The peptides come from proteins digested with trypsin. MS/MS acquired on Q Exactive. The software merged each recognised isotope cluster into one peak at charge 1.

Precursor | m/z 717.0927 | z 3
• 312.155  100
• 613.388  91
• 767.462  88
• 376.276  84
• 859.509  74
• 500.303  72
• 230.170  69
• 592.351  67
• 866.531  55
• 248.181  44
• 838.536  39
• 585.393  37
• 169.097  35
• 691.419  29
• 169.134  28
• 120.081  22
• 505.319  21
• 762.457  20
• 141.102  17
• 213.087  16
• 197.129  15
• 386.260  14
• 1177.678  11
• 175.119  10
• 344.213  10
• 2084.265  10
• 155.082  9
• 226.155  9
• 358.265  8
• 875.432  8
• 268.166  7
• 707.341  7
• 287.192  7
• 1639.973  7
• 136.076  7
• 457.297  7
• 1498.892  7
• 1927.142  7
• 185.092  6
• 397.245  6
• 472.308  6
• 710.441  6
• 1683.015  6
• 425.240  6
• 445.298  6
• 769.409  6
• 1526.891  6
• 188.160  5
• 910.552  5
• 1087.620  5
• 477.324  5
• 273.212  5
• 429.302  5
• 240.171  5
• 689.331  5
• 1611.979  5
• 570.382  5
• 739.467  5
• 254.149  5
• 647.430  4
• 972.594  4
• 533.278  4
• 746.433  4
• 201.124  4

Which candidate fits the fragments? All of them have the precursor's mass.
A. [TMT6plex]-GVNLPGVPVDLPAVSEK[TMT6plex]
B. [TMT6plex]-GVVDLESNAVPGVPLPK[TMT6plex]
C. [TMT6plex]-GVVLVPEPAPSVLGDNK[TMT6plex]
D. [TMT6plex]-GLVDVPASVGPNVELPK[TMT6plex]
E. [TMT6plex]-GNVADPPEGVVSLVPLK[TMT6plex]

Choice A, [TMT6plex]-GVNLPGVPVDLPAVSEK[TMT6plex].

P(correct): 99%
Peak identities:
| m/z | ion |
|---|---|
| 312.155 | int PVD |
| 613.388 | b4 |
| 767.462 | b6 |
| 376.276 | y1 |
| 859.509 | y6 |
| 500.303 | b3 |
| 230.170 | tag ion |
| 592.351 | y3 |
| 866.531 | b7 |
| 838.536 | a7 |
| 585.393 | a4 |
| 169.097 | int PA |
| 691.419 | y4 |
| 169.134 | int VP-28 |
| 505.319 | y2 |
| 762.457 | y5 |
| 141.102 | int PA-28 |
| 197.129 | int VP |
| 386.260 | b2 |
| 1177.678 | b10 |
| 155.082 | int PG |
| 358.265 | a2 |
| 268.166 | int LPG |
| 287.192 | b1 |
| 472.308 | a3 |
| 710.441 | b5 |
| 425.240 | int PVDL |
| 1087.620 | y8 |
| 739.467 | a6 |
| 254.149 | int PGV |
| 972.594 | y7 |